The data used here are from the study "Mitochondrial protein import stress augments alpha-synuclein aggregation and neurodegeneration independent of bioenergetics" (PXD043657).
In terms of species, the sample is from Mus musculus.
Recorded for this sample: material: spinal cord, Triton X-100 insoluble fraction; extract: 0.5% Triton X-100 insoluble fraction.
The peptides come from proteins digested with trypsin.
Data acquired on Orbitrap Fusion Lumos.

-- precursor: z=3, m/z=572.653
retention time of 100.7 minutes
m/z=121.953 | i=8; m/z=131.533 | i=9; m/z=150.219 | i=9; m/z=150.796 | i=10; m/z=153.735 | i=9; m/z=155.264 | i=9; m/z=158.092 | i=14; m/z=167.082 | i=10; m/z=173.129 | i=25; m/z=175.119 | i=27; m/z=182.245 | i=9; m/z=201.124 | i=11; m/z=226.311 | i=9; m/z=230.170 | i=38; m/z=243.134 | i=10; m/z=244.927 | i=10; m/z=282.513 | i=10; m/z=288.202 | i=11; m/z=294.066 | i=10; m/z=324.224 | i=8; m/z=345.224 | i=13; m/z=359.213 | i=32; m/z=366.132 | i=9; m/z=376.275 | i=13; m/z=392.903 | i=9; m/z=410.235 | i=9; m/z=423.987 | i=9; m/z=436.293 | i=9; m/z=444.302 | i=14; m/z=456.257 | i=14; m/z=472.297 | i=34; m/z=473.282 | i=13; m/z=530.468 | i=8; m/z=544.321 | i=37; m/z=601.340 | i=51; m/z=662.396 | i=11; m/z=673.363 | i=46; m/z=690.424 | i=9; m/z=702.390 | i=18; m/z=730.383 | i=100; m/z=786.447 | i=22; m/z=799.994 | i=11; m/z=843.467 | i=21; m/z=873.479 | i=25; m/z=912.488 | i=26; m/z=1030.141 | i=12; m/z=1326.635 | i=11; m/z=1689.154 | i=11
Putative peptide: [TMT6plex]-ELEELSLEAQGIR
Probability: 0.99
Mods: a TMT 6/10/11-plex tag on the N-terminus; Calculated mass: 1714.9304 Da; Intensity explained: 71%; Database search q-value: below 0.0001
Ions assigned:
m/z=121.953 | i=8 | ion=n/a; m/z=131.533 | i=9 | ion=n/a; m/z=150.219 | i=9 | ion=n/a; m/z=150.796 | i=10 | ion=n/a; m/z=153.735 | i=9 | ion=n/a; m/z=155.264 | i=9 | ion=n/a; m/z=158.092 | i=14 | ion=y1-17; m/z=167.082 | i=10 | ion=n/a; m/z=173.129 | i=25 | ion=internal LS-28; m/z=175.119 | i=27 | ion=y1; m/z=182.245 | i=9 | ion=n/a; m/z=201.124 | i=11 | ion=internal LS; m/z=226.311 | i=9 | ion=n/a; m/z=230.170 | i=38 | ion=intact tag; m/z=243.134 | i=10 | ion=internal LE; m/z=244.927 | i=10 | ion=n/a; m/z=282.513 | i=10 | ion=n/a; m/z=288.202 | i=11 | ion=y2; m/z=294.066 | i=10 | ion=n/a; m/z=324.224 | i=8 | ion=n/a; m/z=345.224 | i=13 | ion=y3; m/z=359.213 | i=32 | ion=b1; m/z=366.132 | i=9 | ion=n/a; m/z=376.275 | i=13 | ion=n/a; m/z=392.903 | i=9 | ion=n/a; m/z=410.235 | i=9 | ion=n/a; m/z=423.987 | i=9 | ion=n/a; m/z=436.293 | i=9 | ion=n/a; m/z=444.302 | i=14 | ion=a2; m/z=456.257 | i=14 | ion=y4-17; m/z=472.297 | i=34 | ion=b2; m/z=473.282 | i=13 | ion=y4; m/z=530.468 | i=8 | ion=n/a; m/z=544.321 | i=37 | ion=y5; m/z=601.340 | i=51 | ion=b3; m/z=662.396 | i=11 | ion=n/a; m/z=673.363 | i=46 | ion=y6; m/z=690.424 | i=9 | ion=n/a; m/z=702.390 | i=18 | ion=a4; m/z=730.383 | i=100 | ion=b4; m/z=786.447 | i=22 | ion=y7; m/z=799.994 | i=11 | ion=n/a; m/z=843.467 | i=21 | ion=b5; m/z=873.479 | i=25 | ion=y8; m/z=912.488 | i=26 | ion=b6-18; m/z=1030.141 | i=12 | ion=n/a; m/z=1326.635 | i=11 | ion=n/a; m/z=1689.154 | i=11 | ion=n/a